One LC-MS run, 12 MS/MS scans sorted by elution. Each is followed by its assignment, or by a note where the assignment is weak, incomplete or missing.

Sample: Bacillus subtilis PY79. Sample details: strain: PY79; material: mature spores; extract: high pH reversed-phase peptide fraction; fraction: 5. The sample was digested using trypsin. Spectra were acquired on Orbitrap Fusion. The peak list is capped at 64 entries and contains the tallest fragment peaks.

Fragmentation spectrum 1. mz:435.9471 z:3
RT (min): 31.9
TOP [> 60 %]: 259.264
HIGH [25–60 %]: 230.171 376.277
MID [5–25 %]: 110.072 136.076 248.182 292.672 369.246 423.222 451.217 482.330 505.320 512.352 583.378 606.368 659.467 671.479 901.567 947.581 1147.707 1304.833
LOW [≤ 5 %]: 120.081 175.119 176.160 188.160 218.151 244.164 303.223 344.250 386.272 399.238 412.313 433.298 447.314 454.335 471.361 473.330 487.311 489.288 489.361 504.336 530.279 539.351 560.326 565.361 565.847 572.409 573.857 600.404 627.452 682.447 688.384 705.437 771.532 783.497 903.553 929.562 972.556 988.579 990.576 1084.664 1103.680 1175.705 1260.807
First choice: [TMT6plex]-RITVTEK[TMT6plex] selected as M+1
Match confidence: 99%
Mods: a TMT 6/10/11-plex tag on the N-terminus and a TMT 6/10/11-plex tag on K7
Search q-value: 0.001
Matched peaks: 376.277 is y1, 505.320 is y2, 606.368 is y3, 705.437 is y4, 386.272 is b1, 600.404 is b3, 929.562 is b6, 487.311 is y2-H2O, 482.330 is b2-NH3, 583.378 is b3-NH3, 682.447 is b4-NH3, 783.497 is b5-NH3, 471.361 is a2, 572.409 is a3, 901.567 is a6, 1304.833 is precursor, 230.171 is whole tag

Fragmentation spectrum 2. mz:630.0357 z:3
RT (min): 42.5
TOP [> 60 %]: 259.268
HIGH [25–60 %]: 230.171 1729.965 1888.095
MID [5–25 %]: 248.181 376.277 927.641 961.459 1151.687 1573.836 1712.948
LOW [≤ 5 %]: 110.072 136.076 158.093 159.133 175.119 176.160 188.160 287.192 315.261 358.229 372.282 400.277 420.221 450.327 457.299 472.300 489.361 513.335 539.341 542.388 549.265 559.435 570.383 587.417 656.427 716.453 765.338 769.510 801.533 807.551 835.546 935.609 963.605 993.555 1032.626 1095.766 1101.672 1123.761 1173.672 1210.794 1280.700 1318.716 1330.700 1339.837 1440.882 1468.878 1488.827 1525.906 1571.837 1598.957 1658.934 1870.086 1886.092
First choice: [TMT6plex]-GIGIK[TMT6plex]PVSEEGTSR
Match confidence: 99%
Mods: a TMT 6/10/11-plex tag on the N-terminus and a TMT 6/10/11-plex tag on K5
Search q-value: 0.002
Matched peaks: 175.119 is y1, 420.221 is y4, 549.265 is y5, 765.338 is y7, 961.459 is y9, 1318.716 is y10, 1488.827 is y12, 287.192 is b1, 400.277 is b2, 457.299 is b3, 570.383 is b4, 927.641 is b5, 1123.761 is b7, 1210.794 is b8, 1339.837 is b9, 1468.878 is b10, 1525.906 is b11, 158.093 is y1-NH3, 372.282 is a2, 542.388 is a4, 1095.766 is a7, 1440.882 is a10, 1888.095 is precursor, 230.171 is whole tag

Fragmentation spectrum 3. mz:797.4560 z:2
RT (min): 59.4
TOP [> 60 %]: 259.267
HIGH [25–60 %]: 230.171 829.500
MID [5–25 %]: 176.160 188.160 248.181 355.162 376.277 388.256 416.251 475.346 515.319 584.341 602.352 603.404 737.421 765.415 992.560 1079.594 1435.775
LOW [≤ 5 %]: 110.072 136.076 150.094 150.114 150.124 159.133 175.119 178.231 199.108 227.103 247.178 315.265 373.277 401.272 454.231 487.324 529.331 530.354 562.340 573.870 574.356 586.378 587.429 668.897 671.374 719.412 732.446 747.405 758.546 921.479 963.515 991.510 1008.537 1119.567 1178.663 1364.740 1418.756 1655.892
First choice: [TMT6plex]-WVSYPEQVK[TMT6plex]
Match confidence: 99%
Mods: a TMT 6/10/11-plex tag on the N-terminus and a TMT 6/10/11-plex tag on K9
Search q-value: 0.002
Matched peaks: 376.277 is y1, 475.346 is y2, 603.404 is y3, 732.446 is y4, 829.500 is y5, 992.560 is y6, 1079.594 is y7, 1178.663 is y8, 416.251 is b1, 515.319 is b2, 602.352 is b3, 765.415 is b4, 991.510 is b6, 1119.567 is b7, 586.378 is y3-NH3, 584.341 is b3-H2O, 747.405 is b4-H2O, 388.256 is a1, 487.324 is a2, 574.356 is a3, 737.421 is a4, 963.515 is a6, 199.108 is int. PE-CO, 227.103 is int. PE, 355.162 is int. PEQ, 454.231 is int. PEQV, 136.076 is Imm-Y, 230.171 is whole tag

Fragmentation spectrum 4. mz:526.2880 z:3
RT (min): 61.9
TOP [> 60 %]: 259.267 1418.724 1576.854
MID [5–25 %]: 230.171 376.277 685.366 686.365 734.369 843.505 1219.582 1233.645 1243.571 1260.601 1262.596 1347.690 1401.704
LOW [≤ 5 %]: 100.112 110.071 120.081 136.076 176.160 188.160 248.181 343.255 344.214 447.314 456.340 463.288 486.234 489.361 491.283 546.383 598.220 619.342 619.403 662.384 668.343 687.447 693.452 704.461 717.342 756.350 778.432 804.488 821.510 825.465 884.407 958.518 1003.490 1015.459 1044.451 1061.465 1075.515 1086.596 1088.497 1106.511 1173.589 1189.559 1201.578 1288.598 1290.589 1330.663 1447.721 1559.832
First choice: [TMT6plex]-NFQDQFGLK[TMT6plex] and a sodium ion in place of a proton (+21.982 Da), position not fixed by the fragments
Match confidence: 40%
Matched peaks: 376.277 is y1, 489.361 is y2, 546.383 is y3, 693.452 is y4, 821.510 is y5, 958.518 is y6, 1233.645 is y8, 344.214 is b1, 491.283 is b2, 619.342 is b3, 756.350 is b4, 884.407 is b5, 1088.497 is b7, 1201.578 is b8, 804.488 is y5-NH3, 463.288 is a2, 1173.589 is a8, 1576.854 is precursor, 120.081 is Imm-F, 230.171 is whole tag

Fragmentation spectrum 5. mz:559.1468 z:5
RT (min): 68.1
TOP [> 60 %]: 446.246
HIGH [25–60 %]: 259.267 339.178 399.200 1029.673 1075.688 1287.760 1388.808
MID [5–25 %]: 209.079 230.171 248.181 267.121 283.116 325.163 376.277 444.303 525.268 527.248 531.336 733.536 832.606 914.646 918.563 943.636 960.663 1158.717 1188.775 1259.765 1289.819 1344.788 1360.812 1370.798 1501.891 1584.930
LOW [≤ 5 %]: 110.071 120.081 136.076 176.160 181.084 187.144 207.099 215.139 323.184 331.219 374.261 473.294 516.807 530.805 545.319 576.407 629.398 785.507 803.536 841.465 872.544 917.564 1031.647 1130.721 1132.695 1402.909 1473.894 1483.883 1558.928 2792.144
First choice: [TMT6plex]-TLIK[TMT6plex]DEETLTLDQVK[TMT6plex]K[TMT6plex] selected as M+1
Match confidence: 99%
Mods: a TMT 6/10/11-plex tag on the N-terminus, a TMT 6/10/11-plex tag on K4, a TMT 6/10/11-plex tag on K15 and a TMT 6/10/11-plex tag on K16
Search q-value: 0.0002
Matched peaks: 376.277 is y1, 733.536 is y2, 832.606 is y3, 960.663 is y4, 1075.688 is y5, 1188.775 is y6, 1289.819 is y7, 1402.909 is y8, 331.219 is b1, 444.303 is b2, 914.646 is b4, 1029.673 is b5, 1158.717 is b6, 1287.760 is b7, 1388.808 is b8, 1501.891 is b9, 943.636 is y4-NH3, 1370.798 is b8-H2O, 1483.883 is b9-H2O, 1584.930 is b10-H2O, 1130.721 is a6, 1259.765 is a7, 1360.812 is a8, 1473.894 is a9, 187.144 is int. TL-CO, 215.139 is int. TL, 473.294 is int. K[TMT6plex]D, 230.171 is whole tag

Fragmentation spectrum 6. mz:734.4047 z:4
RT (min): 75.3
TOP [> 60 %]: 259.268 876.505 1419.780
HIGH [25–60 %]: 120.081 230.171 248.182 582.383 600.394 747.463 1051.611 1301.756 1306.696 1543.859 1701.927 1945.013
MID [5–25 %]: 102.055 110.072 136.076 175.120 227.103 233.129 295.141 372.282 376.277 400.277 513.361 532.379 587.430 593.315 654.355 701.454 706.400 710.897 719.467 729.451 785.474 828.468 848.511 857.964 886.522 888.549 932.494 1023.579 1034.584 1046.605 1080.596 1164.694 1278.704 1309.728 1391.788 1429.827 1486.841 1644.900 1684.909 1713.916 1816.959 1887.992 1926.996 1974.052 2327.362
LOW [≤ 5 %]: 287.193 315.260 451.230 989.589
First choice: [TMT6plex]-GILSFELGADGTGGQHLYLNEK[TMT6plex]R selected as M+1
Match confidence: 99%
Mods: a TMT 6/10/11-plex tag on the N-terminus and a TMT 6/10/11-plex tag on K22
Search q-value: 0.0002
Matched peaks: 175.120 is y1, 532.379 is y2, 888.549 is y5, 1051.611 is y6, 1164.694 is y7, 1301.756 is y8, 1429.827 is y9, 1486.841 is y10, 1543.859 is y11, 1644.900 is y12, 1701.927 is y13, 1816.959 is y14, 1887.992 is y15, 1945.013 is y16, 287.193 is b1, 400.277 is b2, 513.361 is b3, 600.394 is b4, 747.463 is b5, 876.505 is b6, 989.589 is b7, 1046.605 is b8, 1034.584 is y6-NH3, 706.400 is y9-H2O 2+, 1684.909 is y13-NH3, 1926.996 is y16-H2O, 582.383 is b4-H2O, 729.451 is b5-H2O, 372.282 is a2, 719.467 is a5, 848.511 is a6, 102.055 is Imm-E, 110.072 is Imm-H, 120.081 is Imm-F, 136.076 is Imm-Y, 230.171 is whole tag

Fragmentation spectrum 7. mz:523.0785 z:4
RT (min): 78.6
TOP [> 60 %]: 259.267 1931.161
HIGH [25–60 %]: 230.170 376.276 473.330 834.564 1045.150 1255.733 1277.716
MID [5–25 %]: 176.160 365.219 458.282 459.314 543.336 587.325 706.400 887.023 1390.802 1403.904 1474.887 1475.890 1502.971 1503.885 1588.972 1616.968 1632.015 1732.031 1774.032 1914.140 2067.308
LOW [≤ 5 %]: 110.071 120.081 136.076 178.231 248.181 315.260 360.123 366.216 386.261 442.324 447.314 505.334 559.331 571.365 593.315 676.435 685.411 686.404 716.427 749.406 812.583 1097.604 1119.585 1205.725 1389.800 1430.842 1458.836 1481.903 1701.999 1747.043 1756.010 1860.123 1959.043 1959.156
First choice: [TMT6plex]-IDEVPK[TMT6plex]DILIPK[TMT6plex] with a sodium ion in place of a proton (+21.982 Da) (unlocalised)
Match confidence: 90%
Matched peaks: 376.276 is y1, 473.330 is y2, 812.583 is y5, 1403.904 is y8, 1502.971 is y9, 1632.015 is y10, 1747.043 is y11, 458.282 is b2, 587.325 is b3, 1277.716 is b7, 1390.802 is b8, 1503.885 is b9, 1616.968 is b10, 315.260 is a1, 559.331 is a3, 1475.890 is a9, 1588.972 is a10, 1045.150 is precursor 2+, 230.170 is whole tag

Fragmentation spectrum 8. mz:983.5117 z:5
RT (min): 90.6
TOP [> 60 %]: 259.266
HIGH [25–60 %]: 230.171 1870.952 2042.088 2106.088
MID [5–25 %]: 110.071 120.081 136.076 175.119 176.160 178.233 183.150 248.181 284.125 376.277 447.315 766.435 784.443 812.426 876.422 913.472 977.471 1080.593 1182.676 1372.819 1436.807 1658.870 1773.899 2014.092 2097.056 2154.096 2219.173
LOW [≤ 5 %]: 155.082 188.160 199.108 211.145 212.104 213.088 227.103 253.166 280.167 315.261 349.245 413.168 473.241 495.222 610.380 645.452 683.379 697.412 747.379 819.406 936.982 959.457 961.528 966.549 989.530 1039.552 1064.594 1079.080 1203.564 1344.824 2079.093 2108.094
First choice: [TMT6plex]-FGTM[Oxidation]HLFK[TMT6plex]PGEEAGELPLSQLGPEPDAEEFTSAYLK[TMT6plex]DR selected as M+3
Match confidence: 85%
Mods: a TMT 6/10/11-plex tag on the N-terminus, oxidation on M4, a TMT 6/10/11-plex tag on K8 and a TMT 6/10/11-plex tag on K36
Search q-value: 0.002
Matched peaks: 175.119 is y1, 1182.676 is y8, 1658.870 is y12, 1773.899 is y13, 1870.952 is y14, 2097.056 is y16, 819.406 is b5, 2106.088 is b15, 2219.173 is b16, 1064.594 is y7-NH3, 1372.819 is b8-CH4SO, 2042.088 is b15-CH4SO, 349.245 is a1, 284.125 is int. PGE, 413.168 is int. PGEE, 110.071 is Imm-H, 120.081 is Imm-F, 136.076 is Imm-Y, 230.171 is whole tag

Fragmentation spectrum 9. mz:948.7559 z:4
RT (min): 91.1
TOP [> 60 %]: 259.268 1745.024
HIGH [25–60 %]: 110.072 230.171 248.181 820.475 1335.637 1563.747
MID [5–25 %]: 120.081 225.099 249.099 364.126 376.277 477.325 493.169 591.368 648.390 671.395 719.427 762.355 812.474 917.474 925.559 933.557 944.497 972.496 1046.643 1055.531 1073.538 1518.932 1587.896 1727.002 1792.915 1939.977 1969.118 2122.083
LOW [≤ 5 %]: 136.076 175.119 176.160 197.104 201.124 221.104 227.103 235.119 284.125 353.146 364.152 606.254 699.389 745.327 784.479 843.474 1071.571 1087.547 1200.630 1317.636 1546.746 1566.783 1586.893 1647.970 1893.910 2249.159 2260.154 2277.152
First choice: [TMT6plex]-Q[Ammonia-loss]HDELRPITFDLDFISHPEGSVLITAGNTK[TMT6plex]
Match confidence: 30%
Matched peaks: 376.277 is y1, 477.325 is y2, 591.368 is y3, 648.390 is y4, 719.427 is y5, 820.475 is y6, 933.557 is y7, 1046.643 is y8, 1792.915 is b13, 1939.977 is b14, 2277.152 is b17, 2122.083 is b16-H2O, 2249.159 is a17, 944.497 is precursor-NH3 4+, 284.125 is int. PEG, 364.152 is int. TFD, 110.072 is Imm-H, 120.081 is Imm-F, 230.171 is whole tag

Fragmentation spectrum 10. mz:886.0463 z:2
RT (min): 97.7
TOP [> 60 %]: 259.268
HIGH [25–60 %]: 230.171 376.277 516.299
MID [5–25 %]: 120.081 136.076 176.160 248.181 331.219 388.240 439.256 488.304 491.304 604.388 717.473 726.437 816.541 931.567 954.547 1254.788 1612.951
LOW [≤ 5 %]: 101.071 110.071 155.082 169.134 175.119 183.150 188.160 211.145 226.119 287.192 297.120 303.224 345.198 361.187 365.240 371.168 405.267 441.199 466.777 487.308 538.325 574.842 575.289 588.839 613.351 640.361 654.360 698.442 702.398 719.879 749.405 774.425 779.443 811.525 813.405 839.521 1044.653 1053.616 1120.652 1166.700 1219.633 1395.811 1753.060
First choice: [TMT6plex]-TGQPLIDVILDK[TMT6plex] selected as M+1
Match confidence: 99%
Mods: a TMT 6/10/11-plex tag on the N-terminus and a TMT 6/10/11-plex tag on K12
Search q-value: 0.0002
Matched peaks: 376.277 is y1, 491.304 is y2, 604.388 is y3, 717.473 is y4, 816.541 is y5, 931.567 is y6, 1044.653 is y7, 1254.788 is y9, 331.219 is b1, 388.240 is b2, 516.299 is b3, 613.351 is b4, 726.437 is b5, 839.521 is b6, 954.547 is b7, 1053.616 is b8, 1166.700 is b9, 303.224 is a1, 488.304 is a3, 698.442 is a5, 811.525 is a6, 439.256 is int. PLID, 538.325 is int. PLIDV, 101.071 is Imm-Q, 230.171 is whole tag

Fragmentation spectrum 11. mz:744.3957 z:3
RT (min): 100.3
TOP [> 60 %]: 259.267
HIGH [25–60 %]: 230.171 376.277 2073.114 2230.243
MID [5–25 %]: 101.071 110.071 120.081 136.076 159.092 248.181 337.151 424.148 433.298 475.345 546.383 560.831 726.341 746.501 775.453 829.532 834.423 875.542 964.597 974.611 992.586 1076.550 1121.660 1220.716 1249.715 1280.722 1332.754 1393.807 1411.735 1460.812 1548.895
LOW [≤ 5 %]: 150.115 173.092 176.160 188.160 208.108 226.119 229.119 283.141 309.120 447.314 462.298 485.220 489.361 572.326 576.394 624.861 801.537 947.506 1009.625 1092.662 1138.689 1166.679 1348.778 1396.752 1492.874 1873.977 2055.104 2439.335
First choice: [TMT6plex]-ENVFDLEWTSGFTVK[TMT6plex] selected as M+1
Match confidence: 85%
Mods: a TMT 6/10/11-plex tag on the N-terminus and a TMT 6/10/11-plex tag on K15
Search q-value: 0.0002
Matched peaks: 376.277 is y1, 475.345 is y2, 576.394 is y3, 572.326 is b3, 834.423 is b5, 947.506 is b6, 1076.550 is b7, 120.081 is Imm-F, 159.092 is Imm-W, 230.171 is whole tag

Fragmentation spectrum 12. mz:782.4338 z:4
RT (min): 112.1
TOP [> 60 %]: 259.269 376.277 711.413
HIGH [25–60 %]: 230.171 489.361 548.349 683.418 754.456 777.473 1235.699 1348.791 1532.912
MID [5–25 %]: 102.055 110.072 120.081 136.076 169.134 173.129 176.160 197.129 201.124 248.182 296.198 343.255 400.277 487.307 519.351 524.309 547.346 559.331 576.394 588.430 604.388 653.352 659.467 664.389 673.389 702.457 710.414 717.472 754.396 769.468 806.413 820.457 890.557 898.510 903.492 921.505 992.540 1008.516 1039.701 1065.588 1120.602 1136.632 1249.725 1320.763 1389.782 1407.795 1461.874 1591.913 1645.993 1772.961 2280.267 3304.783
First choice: [TMT6plex]-TVGWFTAQYPVVLDISDADASAVIK[TMT6plex] selected as M+2
Match confidence: 90%
Mods: a TMT 6/10/11-plex tag on the N-terminus and a TMT 6/10/11-plex tag on K25
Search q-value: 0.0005
Matched peaks: 376.277 is y1, 489.361 is y2, 588.430 is y3, 659.467 is y4, 487.307 is b3, 673.389 is b4, 820.457 is b5, 921.505 is b6, 992.540 is b7, 1120.602 is b8, 903.492 is b6-H2O, 296.198 is int. PVV, 524.309 is int. PVVLD, 120.081 is Imm-F, 136.076 is Imm-Y, 230.171 is whole tag